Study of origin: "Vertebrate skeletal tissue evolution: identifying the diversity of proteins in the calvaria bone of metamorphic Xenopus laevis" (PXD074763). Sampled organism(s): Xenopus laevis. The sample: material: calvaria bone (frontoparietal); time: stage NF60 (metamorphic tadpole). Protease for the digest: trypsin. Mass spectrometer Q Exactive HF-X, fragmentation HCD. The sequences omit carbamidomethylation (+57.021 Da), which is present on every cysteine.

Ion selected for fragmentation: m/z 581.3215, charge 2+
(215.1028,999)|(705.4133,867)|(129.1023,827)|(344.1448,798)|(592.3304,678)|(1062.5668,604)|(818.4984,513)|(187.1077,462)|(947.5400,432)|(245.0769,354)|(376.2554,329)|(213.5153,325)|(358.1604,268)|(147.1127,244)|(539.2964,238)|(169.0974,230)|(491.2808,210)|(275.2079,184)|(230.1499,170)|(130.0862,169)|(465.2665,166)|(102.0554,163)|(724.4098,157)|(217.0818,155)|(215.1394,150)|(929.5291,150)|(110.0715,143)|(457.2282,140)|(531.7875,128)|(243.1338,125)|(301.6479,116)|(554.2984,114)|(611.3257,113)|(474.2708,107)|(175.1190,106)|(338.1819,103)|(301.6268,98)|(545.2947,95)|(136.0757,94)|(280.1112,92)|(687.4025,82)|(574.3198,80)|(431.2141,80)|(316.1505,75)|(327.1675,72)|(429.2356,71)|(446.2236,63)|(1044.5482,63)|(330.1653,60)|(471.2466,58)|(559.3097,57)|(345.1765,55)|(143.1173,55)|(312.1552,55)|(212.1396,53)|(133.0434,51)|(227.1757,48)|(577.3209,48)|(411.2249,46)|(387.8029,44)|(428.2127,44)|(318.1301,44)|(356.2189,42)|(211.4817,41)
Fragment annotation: 147.1127 y1 | 275.2079 y2 | 376.2554 y3 | 491.2808 y4 | 592.3304 y5 | 705.4133 y6 | 818.4984 y7 | 947.5400 y8 | 474.2708 y8^2 | 1062.5668 y9 | 531.7875 y9^2 | 215.1028 b2 | 344.1448 b3 | 457.2282 b4 | 129.1023 y1-H2O | 130.0862 y1-NH3 | 574.3198 y5-H2O | 687.4025 y6-H2O | 929.5291 y8-H2O | 465.2665 y8-H2O^2 | 1044.5482 y9-H2O | 187.1077 a2 | 316.1505 a3 | 429.2356 a4 | 212.1396 internal TK-H2O | 215.1394 internal LT | 217.0818 internal TD | 227.1757 internal LL | 230.1499 internal TK | 243.1338 internal EL | 245.0769 internal DE | 312.1552 internal LTD-H2O | 318.1301 internal TDT | 327.1675 internal DTK-H2O | 330.1653 internal LTD | 345.1765 internal DTK | 356.2189 internal ELL | 358.1604 internal DEL | 431.2141 internal LTDT | 446.2236 internal TDTK | 471.2466 internal DELL | 102.0554 Imm-E
Rank 1: VDELLTDTKK
Confidence: 0.99
Other candidates: n/a
PTMs: none | Elemental formula: C50H88N12O19 | Precursor error: -0.4 ppm | Bond coverage: 9 of 9 | From protein: Uncharacterized protein LOC108704227 (LOC108704227, A0A8J0U4U7) | Location: 161-170 | Organism: Xenopus laevis | Observed mass: 1160.628 Da | Order not shown by the fragments: none